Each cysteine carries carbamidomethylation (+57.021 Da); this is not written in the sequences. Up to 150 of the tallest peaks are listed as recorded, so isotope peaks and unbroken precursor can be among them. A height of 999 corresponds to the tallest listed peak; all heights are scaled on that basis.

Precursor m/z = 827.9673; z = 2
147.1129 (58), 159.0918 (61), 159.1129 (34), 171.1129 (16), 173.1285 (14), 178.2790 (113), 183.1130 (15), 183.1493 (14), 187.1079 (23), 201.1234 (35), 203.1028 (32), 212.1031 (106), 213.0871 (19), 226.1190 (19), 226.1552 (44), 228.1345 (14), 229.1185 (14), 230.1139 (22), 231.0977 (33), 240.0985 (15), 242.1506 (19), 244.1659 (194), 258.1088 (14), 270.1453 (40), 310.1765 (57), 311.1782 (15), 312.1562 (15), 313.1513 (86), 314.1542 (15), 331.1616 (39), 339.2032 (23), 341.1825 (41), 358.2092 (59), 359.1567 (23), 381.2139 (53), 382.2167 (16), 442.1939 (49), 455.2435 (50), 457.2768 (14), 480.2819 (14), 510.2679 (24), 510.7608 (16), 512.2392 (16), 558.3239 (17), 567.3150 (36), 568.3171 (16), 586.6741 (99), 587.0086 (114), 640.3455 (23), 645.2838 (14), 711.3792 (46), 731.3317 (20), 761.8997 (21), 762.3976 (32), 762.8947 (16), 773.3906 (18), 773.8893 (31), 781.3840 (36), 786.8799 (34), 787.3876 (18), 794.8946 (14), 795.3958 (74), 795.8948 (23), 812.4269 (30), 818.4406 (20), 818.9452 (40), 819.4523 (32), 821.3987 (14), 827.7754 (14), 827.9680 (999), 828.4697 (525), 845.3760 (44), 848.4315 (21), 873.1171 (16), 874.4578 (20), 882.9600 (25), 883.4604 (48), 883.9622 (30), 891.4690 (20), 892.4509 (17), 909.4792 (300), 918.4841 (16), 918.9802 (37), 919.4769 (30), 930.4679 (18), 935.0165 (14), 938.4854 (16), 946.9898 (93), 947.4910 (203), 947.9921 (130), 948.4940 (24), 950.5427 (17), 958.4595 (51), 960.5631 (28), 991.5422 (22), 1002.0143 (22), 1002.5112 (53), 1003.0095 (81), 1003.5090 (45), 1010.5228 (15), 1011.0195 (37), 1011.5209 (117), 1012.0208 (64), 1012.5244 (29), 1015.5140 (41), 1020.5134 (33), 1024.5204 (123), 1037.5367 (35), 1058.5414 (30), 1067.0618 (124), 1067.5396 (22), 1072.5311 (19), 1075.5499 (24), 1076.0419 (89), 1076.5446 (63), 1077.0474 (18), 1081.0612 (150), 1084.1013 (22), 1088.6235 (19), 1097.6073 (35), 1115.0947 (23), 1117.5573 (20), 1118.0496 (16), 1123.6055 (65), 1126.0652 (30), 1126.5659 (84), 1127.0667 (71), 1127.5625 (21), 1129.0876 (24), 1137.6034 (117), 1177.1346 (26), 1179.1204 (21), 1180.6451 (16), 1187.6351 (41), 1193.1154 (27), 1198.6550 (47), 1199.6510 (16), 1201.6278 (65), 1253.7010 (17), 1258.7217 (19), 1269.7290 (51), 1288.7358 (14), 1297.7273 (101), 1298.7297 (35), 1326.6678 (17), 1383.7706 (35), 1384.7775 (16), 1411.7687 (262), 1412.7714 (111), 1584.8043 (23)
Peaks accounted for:
147.1129	y1+
244.1659	y2+
358.2092	y3+
457.2768	y4+
558.3239	y5+
1088.6235	y9+
1288.7358	y11+
567.3150	b6+
950.5427	b9+
1097.6073	b10+
1198.6550	b11+
1297.7273	b12+
1411.7687	b13+
226.1552	y2-H2O+
341.1825	y3-NH3+
1180.6451	b11-H2O+
183.1130	a2+
1269.7290	a12+
1383.7706	a13+
827.9680	p++
568.3171	b6+ iso1
828.4697	p++ iso1
1199.6510	b11+ iso1
1298.7297	b12+ iso1
1384.7775	a13+ iso1
1412.7714	b13+ iso1
Match: (-17.03)-QVGVSLNRIFTVNPK (prob. 98%)
PTMs: cyclisation to pyroglutamate on the N-terminus; Error: -0.1 ppm; Bonds covered: 8 of 14; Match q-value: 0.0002; Stretches of unproven order: Q1-V4, S5-L6, N7-I9

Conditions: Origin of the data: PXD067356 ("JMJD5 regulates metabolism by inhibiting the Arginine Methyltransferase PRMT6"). Species listed for the study: Homo sapiens and Mus musculus. Recorded for this sample: genotype: JMJD5 catalytically dead mutant. Enzymatic digestion was performed using trypsin. Mass spectrometer Orbitrap Fusion Lumos, fragmentation HCD.